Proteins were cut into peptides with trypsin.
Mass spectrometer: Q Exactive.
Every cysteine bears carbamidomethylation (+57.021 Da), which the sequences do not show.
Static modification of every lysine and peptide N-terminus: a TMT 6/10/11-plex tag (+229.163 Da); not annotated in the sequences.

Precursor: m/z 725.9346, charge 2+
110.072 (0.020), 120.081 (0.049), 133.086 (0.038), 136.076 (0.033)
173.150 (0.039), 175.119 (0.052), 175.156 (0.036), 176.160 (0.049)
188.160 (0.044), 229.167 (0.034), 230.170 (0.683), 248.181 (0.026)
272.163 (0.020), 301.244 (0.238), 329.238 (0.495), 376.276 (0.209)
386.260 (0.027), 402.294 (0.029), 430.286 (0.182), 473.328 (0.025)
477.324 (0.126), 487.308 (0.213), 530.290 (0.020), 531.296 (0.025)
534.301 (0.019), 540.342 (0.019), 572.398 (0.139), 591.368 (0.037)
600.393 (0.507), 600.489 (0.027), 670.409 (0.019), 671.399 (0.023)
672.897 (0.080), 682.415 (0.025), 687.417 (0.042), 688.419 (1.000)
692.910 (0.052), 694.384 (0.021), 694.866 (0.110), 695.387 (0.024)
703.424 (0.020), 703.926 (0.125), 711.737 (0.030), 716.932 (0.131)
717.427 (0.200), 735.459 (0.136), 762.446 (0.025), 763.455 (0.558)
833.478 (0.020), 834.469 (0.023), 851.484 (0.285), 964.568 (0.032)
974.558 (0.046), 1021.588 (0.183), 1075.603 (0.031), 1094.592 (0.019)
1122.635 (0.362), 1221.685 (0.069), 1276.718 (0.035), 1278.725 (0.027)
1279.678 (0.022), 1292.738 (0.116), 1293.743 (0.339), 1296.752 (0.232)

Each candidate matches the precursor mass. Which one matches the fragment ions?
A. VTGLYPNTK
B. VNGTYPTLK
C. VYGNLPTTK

The answer is A, VTGLYPNTK. b and y ions with a match: 15 for A, 4 for B and 6 for C.

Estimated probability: 99%
Peaks accounted for:
mz,ion
688.419,y4
230.170,whole tag
763.455,b5
600.393,b4
329.238,b1
1122.635,y8
851.484,y5
301.244,a1
487.308,b3
376.276,y1
717.427,precursor-NH3 2+
1021.588,y7
430.286,b2
572.398,a4
735.459,a5
716.932,precursor-H2O 2+
477.324,y2
974.558,b7
591.368,y3
136.076,Y immonium
964.568,y6
1075.603,b8
402.294,a2
671.399,y4-NH3
833.478,y5-H2O
670.409,y4-H2O